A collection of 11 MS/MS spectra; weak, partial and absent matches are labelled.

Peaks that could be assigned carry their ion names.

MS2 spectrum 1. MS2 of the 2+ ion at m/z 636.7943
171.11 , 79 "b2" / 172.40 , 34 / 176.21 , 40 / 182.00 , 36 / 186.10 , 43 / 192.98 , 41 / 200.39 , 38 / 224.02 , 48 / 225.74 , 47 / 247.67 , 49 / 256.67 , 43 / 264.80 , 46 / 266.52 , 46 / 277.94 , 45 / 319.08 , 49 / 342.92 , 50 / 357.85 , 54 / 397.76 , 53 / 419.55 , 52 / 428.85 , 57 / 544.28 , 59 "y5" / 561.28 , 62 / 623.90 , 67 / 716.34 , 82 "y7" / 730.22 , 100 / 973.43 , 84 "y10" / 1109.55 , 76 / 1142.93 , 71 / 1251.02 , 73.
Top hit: VAEGEAGDQPGSR (fairly confident)
Precursor error: -0.1 ppm | Cleavages seen: 4 of 12 | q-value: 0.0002 | Species: Mus musculus

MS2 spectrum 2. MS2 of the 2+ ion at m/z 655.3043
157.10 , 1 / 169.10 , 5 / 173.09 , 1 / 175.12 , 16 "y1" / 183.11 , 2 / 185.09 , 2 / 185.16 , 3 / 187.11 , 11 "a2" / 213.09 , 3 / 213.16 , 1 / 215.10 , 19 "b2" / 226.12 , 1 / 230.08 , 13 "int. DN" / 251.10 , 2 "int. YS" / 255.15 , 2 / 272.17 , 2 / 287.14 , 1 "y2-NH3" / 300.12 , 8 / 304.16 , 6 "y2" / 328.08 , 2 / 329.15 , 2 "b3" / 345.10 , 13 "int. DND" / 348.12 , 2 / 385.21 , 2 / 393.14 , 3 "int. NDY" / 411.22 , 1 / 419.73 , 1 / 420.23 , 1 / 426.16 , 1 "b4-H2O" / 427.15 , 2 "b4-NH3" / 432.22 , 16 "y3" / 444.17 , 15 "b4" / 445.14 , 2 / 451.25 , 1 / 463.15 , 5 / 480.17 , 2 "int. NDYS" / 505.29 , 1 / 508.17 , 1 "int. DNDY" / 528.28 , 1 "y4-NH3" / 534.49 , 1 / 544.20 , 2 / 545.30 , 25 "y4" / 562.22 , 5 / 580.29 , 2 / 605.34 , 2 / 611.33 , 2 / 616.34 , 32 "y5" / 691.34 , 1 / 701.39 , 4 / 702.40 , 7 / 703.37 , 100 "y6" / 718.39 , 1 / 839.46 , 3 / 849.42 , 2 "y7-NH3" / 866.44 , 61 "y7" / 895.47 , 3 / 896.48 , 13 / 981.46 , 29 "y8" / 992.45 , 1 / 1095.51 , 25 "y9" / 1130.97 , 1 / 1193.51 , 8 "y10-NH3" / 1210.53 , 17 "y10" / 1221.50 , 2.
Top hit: VDNDYSALQER (confident)
Precursor error: -0.4 ppm | Cleavages seen: 10 of 10 | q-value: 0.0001 | Species: Mus musculus

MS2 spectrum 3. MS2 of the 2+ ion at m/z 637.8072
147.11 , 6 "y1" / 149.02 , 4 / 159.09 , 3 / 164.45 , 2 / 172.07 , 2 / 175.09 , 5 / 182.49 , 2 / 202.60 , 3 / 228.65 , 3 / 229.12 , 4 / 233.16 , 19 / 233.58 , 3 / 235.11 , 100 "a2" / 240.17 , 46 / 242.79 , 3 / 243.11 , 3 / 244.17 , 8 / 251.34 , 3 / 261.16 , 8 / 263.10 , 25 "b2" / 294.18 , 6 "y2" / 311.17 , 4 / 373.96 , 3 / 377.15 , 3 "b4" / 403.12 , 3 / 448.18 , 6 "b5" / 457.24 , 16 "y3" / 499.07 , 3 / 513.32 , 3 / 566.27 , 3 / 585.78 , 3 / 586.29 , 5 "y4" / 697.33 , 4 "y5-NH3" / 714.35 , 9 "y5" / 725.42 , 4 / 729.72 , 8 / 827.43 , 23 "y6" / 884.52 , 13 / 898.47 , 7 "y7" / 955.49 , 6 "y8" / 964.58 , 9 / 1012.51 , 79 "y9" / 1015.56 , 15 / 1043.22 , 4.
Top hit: DFGGAIQEYFK (confident)
Precursor error: +1.5 ppm | Cleavages seen: 9 of 10 | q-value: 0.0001 | Species: Mus musculus

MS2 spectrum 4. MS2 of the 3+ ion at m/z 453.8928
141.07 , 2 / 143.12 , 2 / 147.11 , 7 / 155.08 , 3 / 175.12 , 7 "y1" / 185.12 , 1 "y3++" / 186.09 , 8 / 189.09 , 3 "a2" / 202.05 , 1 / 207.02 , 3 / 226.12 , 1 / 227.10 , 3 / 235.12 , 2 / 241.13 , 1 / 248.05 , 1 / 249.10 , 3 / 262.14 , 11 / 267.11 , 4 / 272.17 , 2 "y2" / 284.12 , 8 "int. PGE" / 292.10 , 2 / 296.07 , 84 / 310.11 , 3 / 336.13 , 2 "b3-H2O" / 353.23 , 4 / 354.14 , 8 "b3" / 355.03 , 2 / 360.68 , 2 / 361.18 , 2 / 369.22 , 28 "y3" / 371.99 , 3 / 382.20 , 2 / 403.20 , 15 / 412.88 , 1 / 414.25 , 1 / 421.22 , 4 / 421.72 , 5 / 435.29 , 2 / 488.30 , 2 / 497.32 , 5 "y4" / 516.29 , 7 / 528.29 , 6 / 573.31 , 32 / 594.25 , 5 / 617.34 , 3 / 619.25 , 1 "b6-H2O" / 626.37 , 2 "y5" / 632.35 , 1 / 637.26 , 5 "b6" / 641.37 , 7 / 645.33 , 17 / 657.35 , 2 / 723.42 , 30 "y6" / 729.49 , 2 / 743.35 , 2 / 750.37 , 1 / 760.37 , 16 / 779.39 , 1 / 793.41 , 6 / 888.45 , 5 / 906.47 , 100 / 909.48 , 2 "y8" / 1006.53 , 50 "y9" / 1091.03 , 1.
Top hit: DTHPGEPEKPPR (confident)
Precursor error: -1.0 ppm | Cleavages seen: 8 of 11 | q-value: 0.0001 | Species: Mus musculus

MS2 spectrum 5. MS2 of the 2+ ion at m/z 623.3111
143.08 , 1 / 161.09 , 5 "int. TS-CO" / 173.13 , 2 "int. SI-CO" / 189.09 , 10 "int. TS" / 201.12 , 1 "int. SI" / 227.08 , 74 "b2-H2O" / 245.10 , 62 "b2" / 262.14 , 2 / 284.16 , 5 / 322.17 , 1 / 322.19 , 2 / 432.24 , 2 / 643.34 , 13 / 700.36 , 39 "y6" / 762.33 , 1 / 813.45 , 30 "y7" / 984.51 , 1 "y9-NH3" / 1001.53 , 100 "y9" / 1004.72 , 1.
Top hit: [Acetyl]-MATSILGEEPR (tentative); alternatively [Acetyl]-MATSLLGEEPR (tentative)
Leucine and isoleucine cannot be told apart here.

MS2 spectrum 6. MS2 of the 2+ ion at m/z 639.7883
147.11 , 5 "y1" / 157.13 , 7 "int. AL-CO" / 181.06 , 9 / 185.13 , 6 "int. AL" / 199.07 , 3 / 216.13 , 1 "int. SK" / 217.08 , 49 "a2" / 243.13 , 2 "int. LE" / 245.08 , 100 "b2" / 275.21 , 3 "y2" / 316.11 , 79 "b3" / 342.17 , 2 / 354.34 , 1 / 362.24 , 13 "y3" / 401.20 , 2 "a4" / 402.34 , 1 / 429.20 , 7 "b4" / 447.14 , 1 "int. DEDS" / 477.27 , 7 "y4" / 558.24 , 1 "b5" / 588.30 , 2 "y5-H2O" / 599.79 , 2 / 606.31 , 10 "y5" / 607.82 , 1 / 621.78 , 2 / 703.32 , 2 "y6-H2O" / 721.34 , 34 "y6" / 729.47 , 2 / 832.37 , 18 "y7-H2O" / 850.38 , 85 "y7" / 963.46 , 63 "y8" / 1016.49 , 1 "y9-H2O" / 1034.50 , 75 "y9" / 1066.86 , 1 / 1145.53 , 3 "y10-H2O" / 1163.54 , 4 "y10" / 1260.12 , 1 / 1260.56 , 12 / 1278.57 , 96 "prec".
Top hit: DEALEDEDSKK (confident)
Precursor error: -0.2 ppm | Cleavages seen: 10 of 10 | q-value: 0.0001 | Species: Mus musculus

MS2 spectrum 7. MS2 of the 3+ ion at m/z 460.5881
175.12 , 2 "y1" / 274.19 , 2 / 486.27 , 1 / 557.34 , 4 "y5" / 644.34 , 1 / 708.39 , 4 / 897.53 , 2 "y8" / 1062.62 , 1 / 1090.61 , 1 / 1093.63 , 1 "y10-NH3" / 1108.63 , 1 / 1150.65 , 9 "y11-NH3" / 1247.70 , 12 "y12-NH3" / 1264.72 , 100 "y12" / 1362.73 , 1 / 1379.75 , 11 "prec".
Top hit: DPGGRPSRPATLR (fairly confident)
Precursor error: -0.3 ppm | Cleavages seen: 4 of 12 | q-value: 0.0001 | Species: Mus musculus

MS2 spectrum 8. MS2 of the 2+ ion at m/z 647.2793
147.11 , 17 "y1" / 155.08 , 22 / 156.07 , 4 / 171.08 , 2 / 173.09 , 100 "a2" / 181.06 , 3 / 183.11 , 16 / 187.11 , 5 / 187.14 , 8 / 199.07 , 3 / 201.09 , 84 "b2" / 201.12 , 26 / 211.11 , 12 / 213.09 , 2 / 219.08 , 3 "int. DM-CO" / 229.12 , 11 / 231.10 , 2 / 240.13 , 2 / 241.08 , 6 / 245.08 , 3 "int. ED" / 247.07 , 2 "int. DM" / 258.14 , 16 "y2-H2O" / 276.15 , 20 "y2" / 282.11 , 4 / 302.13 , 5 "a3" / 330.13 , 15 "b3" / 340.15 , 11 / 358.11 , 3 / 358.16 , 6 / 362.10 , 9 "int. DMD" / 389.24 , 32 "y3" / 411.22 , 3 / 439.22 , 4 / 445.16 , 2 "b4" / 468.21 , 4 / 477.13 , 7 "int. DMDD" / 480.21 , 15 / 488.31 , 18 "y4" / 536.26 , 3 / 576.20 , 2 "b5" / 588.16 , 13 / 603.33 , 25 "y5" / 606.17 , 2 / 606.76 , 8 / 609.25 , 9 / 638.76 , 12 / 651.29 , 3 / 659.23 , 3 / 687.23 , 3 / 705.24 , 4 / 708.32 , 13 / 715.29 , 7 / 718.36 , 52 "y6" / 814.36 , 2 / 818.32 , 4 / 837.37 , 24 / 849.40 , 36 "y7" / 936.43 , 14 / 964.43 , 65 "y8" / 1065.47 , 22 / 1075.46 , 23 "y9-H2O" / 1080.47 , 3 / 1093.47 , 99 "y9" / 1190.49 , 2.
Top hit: AEEDMDDVLEK (confident)
Precursor error: -0.1 ppm | Cleavages seen: 9 of 10 | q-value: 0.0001 | Species: Mus musculus

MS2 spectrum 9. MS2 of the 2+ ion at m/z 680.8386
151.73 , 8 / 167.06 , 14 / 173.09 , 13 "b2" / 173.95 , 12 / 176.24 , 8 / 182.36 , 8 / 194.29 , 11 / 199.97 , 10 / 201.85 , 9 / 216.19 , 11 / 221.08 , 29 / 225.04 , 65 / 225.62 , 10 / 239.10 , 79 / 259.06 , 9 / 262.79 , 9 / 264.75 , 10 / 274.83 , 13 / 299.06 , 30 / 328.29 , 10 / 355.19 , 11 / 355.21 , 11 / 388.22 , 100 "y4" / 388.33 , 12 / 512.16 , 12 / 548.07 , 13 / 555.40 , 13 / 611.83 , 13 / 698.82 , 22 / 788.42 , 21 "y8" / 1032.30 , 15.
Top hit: TAANSQGETLPGSK (tentative)

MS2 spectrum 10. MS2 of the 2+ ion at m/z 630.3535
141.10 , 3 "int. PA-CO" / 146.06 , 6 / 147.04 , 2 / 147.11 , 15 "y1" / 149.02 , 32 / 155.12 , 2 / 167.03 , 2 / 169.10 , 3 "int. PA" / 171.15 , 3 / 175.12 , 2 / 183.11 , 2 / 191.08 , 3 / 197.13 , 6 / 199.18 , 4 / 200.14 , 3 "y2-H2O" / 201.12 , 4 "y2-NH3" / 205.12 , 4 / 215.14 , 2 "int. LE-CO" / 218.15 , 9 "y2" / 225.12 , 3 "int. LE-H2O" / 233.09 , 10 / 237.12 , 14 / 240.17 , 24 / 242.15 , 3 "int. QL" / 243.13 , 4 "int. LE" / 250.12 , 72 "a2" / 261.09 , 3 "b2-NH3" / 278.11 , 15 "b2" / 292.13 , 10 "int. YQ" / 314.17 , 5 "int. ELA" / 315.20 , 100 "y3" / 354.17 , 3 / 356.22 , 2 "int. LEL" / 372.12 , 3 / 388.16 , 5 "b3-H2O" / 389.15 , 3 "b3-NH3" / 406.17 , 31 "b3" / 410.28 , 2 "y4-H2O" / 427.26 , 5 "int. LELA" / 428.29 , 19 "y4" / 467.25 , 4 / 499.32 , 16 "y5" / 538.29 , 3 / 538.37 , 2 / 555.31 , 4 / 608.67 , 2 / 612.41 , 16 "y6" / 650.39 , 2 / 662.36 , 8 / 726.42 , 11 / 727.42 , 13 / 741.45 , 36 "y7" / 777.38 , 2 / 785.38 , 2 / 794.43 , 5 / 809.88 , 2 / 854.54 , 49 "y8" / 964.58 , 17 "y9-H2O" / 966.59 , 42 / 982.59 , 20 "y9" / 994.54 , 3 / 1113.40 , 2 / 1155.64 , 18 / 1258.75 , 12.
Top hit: NYQLELALPAK (confident)
Precursor error: +0.2 ppm | Cleavages seen: 9 of 10 | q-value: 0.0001 | Species: Mus musculus

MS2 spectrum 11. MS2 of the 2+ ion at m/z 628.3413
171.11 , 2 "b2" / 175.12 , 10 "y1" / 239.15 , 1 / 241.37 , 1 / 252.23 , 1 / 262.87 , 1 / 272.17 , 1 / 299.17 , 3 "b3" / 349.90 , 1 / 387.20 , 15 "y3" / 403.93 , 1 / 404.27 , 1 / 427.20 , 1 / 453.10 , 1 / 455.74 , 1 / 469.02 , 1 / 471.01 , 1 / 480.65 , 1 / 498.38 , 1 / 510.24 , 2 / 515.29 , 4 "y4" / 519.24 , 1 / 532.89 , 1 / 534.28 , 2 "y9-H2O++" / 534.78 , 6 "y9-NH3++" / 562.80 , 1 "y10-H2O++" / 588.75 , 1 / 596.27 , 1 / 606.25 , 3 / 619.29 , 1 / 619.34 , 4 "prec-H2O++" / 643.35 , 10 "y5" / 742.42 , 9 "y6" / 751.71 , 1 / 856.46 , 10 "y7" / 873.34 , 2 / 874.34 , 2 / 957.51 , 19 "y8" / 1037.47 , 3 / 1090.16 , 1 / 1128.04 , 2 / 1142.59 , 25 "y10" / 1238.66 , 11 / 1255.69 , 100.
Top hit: IGQTNVQKPDR (confident)
Precursor error: -0.0 ppm | Cleavages seen: 9 of 10 | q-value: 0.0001 | Species: Mus musculus

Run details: Sample organism: Mus musculus. The study identifies RNA sequence elements in mouse 3′ UTRs that direct transcripts to neurites, using a massively parallel reporter assay in neuronal cell lines. Proteins binding the identified localization elements were found by pull-down with desthiobiotinylated RNA probes from lysates of differentiated CAD or N2a cells, followed by LC-MS/MS. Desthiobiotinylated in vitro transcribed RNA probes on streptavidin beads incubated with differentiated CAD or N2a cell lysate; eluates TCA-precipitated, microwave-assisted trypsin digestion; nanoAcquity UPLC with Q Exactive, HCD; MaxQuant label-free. Proteins were cut into peptides with trypsin. The instrument in this experiment was Q Exactive HF. Multiply charged fragments may be listed at their singly charged m/z, since the data were charge-deconvoluted.